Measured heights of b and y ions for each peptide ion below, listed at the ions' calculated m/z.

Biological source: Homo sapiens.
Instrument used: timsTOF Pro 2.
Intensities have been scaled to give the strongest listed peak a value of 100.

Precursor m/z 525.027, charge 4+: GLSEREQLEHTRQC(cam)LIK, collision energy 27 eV
528.293 100.0 [y8^2+]
592.814 95.4 [y9^2+]
649.356 69.7 [y10^2+]
672.331 58.5 [b6]
777.906 58.5 [y12^2+]
800.390 26.3 [b7]
817.471 57.9 [y6]
913.474 50.6 [b8]
919.452 32.2 [b15^2+]

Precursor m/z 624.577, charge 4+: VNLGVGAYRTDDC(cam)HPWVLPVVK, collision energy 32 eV
214.119 25.8 [b2]
246.181 100.0 [y2]
327.203 66.9 [b3]
384.224 59.6 [b4]
442.302 61.6 [y4]
469.297 98.7 [y8^2+]
483.293 21.2 [b5]
555.386 33.1 [y5]
617.842 38.4 [y10^2+]
654.455 53.7 [y6]
783.393 91.4 [y13^2+]
840.534 68.9 [y7]
921.423 86.8 [b16^2+]
937.587 33.8 [y8]
978.493 61.6 [y16^2+]
1007.004 54.3 [y17^2+]
1076.026 53.7 [b19^2+]
1085.049 41.1 [y19^2+]
1125.560 55.0 [b20^2+]
1146.590 6.0 [b11]
1421.648 28.5 [b13]
1558.707 42.4 [b14]

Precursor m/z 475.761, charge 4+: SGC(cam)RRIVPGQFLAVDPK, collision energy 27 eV
244.166 38.3 [y2]
415.227 52.3 [b7^2+]
458.261 49.5 [y4]
492.264 59.8 [b9^2+]
529.298 50.0 [y5]
556.293 100.0 [b10^2+]
629.827 46.3 [b11^2+]
642.372 67.8 [y12^2+]
642.382 28.5 [y6]
686.369 44.4 [b12^2+]
721.888 50.9 [b13^2+]
974.531 34.1 [y9]

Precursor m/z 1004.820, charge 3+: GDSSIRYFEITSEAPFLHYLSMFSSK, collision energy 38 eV
468.245 13.2 [y4]
528.243 78.5 [b9^2+]
550.266 65.3 [y9^2+]
680.342 36.5 [y11^2+]
686.318 66.5 [y6]
728.868 92.8 [y12^2+]
743.346 64.6 [b13^2+]
764.387 47.9 [y13^2+]
778.865 41.3 [b14^2+]
779.368 72.5 [b7]
900.926 5.4 [b16^2+]
922.948 50.9 [y16^2+]
926.437 6.0 [b8]
962.465 25.8 [y8]
979.490 100.0 [y17^2+]
1025.997 86.8 [b18^2+]
1099.524 41.3 [y9]
1107.529 48.5 [b19^2+]
1168.563 32.3 [b10]
1207.587 55.1 [b21^2+]
1269.611 55.1 [b11]
1273.107 53.9 [b22^2+]
1346.641 38.3 [b23^2+]
1456.729 41.3 [y12]
1485.686 28.7 [b13]
1556.723 21.6 [b14]

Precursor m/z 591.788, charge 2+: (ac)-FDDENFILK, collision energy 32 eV
260.197 42.9 [y2]
305.113 68.8 [b2]
373.281 49.2 [y3]
420.140 89.2 [b3]
520.349 45.0 [y4]
549.183 12.1 [b4]
634.392 67.5 [y5]
663.226 34.6 [b5]
763.435 21.7 [y6]
810.294 34.2 [b6]
878.462 100.0 [y7]

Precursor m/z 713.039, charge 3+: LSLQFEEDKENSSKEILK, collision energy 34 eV
260.197 38.6 [y2]
442.266 69.9 [b4]
502.324 68.0 [y4]
524.288 59.5 [y9^2+]
588.335 52.3 [y10^2+]
589.334 83.6 [b5]
645.849 100.0 [y11^2+]
710.370 68.0 [y12^2+]
717.451 44.4 [y6]
718.377 30.1 [b6]
774.891 92.8 [y13^2+]
804.483 55.6 [y7]
848.425 58.8 [y14^2+]
912.455 66.7 [y15^2+]
918.525 47.7 [y8]
968.997 58.2 [y16^2+]
996.002 65.4 [b17^2+]
1012.513 83.0 [y17^2+]
1047.568 37.9 [y9]
1175.663 34.0 [y10]

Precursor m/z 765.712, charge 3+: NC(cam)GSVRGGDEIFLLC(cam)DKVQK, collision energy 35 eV
332.102 59.3 [b3]
374.240 62.2 [y3]
445.742 75.7 [y7^2+]
452.191 72.9 [b9^2+]
502.335 63.6 [y4]
516.712 69.3 [b10^2+]
573.254 81.4 [b11^2+]
575.818 55.7 [y9^2+]
617.362 80.0 [y5]
646.788 100.0 [b12^2+]
703.330 64.3 [b13^2+]
777.392 47.1 [y6]
890.476 60.0 [y7]
1003.560 6.4 [y8]
1010.983 51.4 [b18^2+]
1011.028 87.8 [y18^2+]
1032.416 51.4 [b10]
1075.012 45.0 [b19^2+]
1145.500 62.8 [b11]
1150.629 31.4 [y9]
1292.569 56.4 [b12]

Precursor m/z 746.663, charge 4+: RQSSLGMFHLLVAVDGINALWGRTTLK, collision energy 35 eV
260.197 32.5 [y2]
431.251 34.8 [y7^2+]
459.231 39.9 [b4]
462.292 8.3 [y4]
522.756 48.4 [b9^2+]
579.298 59.8 [b10^2+]
580.333 35.3 [y10^2+]
618.393 12.5 [y5]
629.337 29.9 [b6]
635.840 16.0 [b11^2+]
665.385 37.9 [y12^2+]
675.415 33.6 [y6]
685.374 100.0 [b12^2+]
720.893 34.5 [b13^2+]
722.899 35.0 [y13^2+]
760.377 34.8 [b7]
770.427 29.1 [b14^2+]
772.433 41.0 [y14^2+]
807.952 29.6 [y15^2+]
827.940 32.2 [b15^2+]
856.451 19.9 [b16^2+]
857.486 53.9 [y16^2+]
861.494 17.4 [y7]
907.445 5.4 [b8]
914.028 17.9 [y17^2+]
970.015 17.4 [b18^2+]
970.570 16.5 [y18^2+]
974.578 18.5 [y8]
1005.533 42.7 [b19^2+]
1044.504 16.0 [b9]
1045.615 16.8 [y9]
1159.658 16.8 [y10]
1444.791 12.2 [y13]

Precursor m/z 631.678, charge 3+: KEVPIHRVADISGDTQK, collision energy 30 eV
258.145 15.4 [b2]
357.213 58.3 [b3]
376.219 67.0 [y3]
480.293 37.0 [b8^2+]
515.811 37.2 [b9^2+]
548.267 24.3 [y5]
567.350 37.2 [b5]
573.325 67.0 [b10^2+]
595.312 21.3 [y11^2+]
635.299 19.8 [y6]
663.842 22.3 [y12^2+]
704.409 17.6 [b6]
720.384 25.1 [y13^2+]
748.384 76.2 [y7]
759.407 30.3 [b14^2+]
768.910 100.0 [y14^2+]
809.931 28.5 [b15^2+]
818.444 65.0 [y15^2+]
863.411 11.4 [y8]
873.960 43.7 [b16^2+]
882.966 54.6 [y16^2+]
934.448 13.1 [y9]
1033.516 16.4 [y10]
1189.617 15.9 [y11]